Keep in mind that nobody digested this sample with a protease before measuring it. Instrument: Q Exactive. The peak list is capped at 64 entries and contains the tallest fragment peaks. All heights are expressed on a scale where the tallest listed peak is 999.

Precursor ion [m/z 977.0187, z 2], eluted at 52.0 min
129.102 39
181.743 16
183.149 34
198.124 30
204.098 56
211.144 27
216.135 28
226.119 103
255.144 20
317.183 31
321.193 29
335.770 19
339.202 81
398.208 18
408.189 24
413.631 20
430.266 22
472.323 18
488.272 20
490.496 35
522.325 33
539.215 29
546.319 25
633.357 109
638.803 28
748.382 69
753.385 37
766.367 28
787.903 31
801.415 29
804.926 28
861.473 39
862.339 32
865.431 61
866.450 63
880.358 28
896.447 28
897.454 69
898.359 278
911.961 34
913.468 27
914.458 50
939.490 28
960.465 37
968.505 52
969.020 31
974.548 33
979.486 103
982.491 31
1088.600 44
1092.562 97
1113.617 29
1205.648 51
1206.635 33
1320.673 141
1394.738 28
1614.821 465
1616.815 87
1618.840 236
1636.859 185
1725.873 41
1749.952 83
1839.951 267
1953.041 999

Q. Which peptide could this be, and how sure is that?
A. IPQPSNEVNLLDSKTIQG
Reliability: 99%

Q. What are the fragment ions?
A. 183.149 -> a2, 198.124 -> PQ-CO internal, 204.098 -> y2, 211.144 -> b2, 216.135 -> SK internal, 226.119 -> PQ internal, 317.183 -> y3, 321.193 -> b3-H2O, 339.202 -> b3, 430.266 -> SKTI internal, 546.319 -> y5, 633.357 -> y6, 748.382 -> y7, 766.367 -> b7, 861.473 -> y8, 865.431 -> b8, 866.450 -> b16-H2O++, 911.961 -> y17-NH3++, 939.490 -> b17++, 968.505 -> parent-NH3++, 974.548 -> y9, 979.486 -> b9, 1088.600 -> y10, 1092.562 -> b10, 1205.648 -> b11, 1320.673 -> b12, 1614.821 -> y15, 1618.840 -> b15-H2O, 1636.859 -> b15, 1725.873 -> y16-NH3, 1749.952 -> b16, 1839.951 -> y17

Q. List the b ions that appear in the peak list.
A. b2, b3, b7, b8, b9, b10, b11, b12, b15, b16 and b17.